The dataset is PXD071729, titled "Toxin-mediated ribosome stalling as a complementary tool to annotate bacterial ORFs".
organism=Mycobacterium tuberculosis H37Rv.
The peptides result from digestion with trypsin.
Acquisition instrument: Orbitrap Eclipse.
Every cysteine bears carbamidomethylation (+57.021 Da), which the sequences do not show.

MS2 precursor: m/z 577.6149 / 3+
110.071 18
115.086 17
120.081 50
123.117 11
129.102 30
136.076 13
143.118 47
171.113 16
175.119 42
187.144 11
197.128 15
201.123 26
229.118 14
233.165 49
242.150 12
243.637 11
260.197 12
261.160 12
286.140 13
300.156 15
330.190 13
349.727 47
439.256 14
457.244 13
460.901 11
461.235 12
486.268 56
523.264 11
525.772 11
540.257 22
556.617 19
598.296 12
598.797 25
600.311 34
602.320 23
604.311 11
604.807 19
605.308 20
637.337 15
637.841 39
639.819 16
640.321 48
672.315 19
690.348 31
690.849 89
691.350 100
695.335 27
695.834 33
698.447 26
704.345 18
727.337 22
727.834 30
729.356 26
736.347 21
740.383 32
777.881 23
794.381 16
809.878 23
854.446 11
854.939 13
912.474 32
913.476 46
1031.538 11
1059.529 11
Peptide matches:
1) LFQM(ox)HSNKENPVDR, probability 0.90
Calculated monoisotopic mass: 1729.8206 Da | Matched intensity: 19% | Cleavages seen: 6 of 13 | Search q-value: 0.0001 | Protein match: Elongation factor G (fusA, P9WNM7) | Protein's organism: Mycobacterium tuberculosis | Precursor neutral mass: 1729.823 Da
Labelled peaks:
| m/z | ion |
|---|---|
| 175.119 | y1 +R |
| 486.268 | y4 +PVD |
| 243.637 | y4²⁺ |
| 600.311 | y5 +N |
| 729.356 | y6 +E |
| 598.296 | y10²⁺ |
| 261.160 | b2 +LF |
| 233.165 | a2 |
| 110.071 | imm. H |
| 120.081 | imm. F |